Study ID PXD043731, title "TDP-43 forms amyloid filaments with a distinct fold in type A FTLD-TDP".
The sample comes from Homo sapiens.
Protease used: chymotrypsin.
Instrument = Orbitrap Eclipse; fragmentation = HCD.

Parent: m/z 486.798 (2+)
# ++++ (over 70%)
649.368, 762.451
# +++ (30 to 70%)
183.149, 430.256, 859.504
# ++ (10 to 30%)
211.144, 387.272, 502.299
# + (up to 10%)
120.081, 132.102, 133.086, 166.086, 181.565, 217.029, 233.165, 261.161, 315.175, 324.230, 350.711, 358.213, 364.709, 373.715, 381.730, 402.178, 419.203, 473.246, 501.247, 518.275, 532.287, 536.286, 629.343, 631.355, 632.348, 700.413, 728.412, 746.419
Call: LPLFDRVL (very high)
Mods: none | Elemental formula: C47H77N11O11 | Calculated mass: 971.5804 Da | Share of listed intensity explained: 94% | Bonds covered: 6 of 7 | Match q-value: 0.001 | Source protein: 10 kDa heat shock protein, mitochondrial (HSPE1, P61604) | Taxon: Homo sapiens | Measured neutral mass: 971.581 Da
Annotation:
120.08	Imm-F
132.10	y1
183.15	a2
211.14	b2
233.17	internal LF-CO
261.16	internal LF
324.23	b3
358.21	internal PLF
381.73	y6^2+
387.27	y3
419.20	internal FDR
430.26	y7^2+
502.30	y4
518.28	internal FDRV
532.29	internal LFDR
629.34	internal PLFDR
631.36	y5-H2O
649.37	y5
728.41	internal PLFDRV
762.45	y6
859.50	y7